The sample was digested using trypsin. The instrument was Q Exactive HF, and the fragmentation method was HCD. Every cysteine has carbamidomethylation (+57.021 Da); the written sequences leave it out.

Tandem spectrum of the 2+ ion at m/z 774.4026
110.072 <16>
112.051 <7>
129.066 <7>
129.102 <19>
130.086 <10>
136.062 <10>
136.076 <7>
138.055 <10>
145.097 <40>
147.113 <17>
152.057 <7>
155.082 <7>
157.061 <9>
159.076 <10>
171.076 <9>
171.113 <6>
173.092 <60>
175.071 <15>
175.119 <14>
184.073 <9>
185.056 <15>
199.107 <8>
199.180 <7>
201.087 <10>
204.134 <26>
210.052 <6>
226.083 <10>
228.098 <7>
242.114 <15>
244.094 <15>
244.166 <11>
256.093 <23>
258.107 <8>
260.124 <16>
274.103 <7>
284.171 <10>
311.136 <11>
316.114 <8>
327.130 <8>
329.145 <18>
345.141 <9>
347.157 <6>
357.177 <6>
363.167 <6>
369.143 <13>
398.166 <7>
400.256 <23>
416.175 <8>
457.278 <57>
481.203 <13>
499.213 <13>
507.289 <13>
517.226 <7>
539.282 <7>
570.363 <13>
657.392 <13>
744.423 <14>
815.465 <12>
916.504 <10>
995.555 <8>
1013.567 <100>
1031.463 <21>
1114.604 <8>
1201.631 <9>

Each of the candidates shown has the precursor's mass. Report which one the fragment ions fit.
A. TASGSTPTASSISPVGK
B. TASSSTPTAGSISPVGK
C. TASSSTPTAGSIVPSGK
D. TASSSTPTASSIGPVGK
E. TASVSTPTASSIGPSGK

Option D. Matches among the b and y ions: 5 for A, 13 for B, 12 for C, 16 for D and 4 for E.

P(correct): 0.99
Peaks accounted for: 1013.567 y11; 173.092 b2; 457.278 y5; 145.097 a2; 204.134 y2; 400.256 y4; 129.102 y1-H2O; 329.145 b4-H2O; 147.113 y1; 260.124 b3; 242.114 b3-H2O; 175.071 int. SS; 744.423 y8; 507.289 y11(2+); 657.392 y7; 570.363 y6; 815.465 y9; 159.076 int. AS; 130.086 y1-NH3; 916.504 y10; 157.061 int. SS-H2O; 1201.631 y13; 995.555 y11-H2O; 416.175 b5-H2O; 1114.604 y12; 199.107 int. TP; 517.226 b6-H2O; 155.082 b2-H2O; 171.113 int. IG; 347.157 b4; 357.177 int. PTAS